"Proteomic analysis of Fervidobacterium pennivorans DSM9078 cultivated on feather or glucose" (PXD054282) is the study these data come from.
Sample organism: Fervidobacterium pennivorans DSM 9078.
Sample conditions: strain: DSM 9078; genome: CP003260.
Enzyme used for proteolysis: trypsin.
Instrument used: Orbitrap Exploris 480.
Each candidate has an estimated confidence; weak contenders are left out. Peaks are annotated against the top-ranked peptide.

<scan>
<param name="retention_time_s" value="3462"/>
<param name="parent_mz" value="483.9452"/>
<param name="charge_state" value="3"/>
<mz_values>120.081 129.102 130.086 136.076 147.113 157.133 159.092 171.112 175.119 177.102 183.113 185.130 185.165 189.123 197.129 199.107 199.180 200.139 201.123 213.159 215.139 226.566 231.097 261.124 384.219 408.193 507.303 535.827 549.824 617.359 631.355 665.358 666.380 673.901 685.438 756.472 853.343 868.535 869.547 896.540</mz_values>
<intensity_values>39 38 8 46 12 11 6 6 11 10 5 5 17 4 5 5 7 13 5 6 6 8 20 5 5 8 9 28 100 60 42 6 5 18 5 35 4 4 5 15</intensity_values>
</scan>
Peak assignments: b9^2 549.82, Imm-Y 136.08, b10^2 631.36, b6 756.47, y2-18 171.11, y2 189.12
Candidate peptides: {"YLRPLLRGEYLG": "65%"}
Neutral mass: 1448.814 Da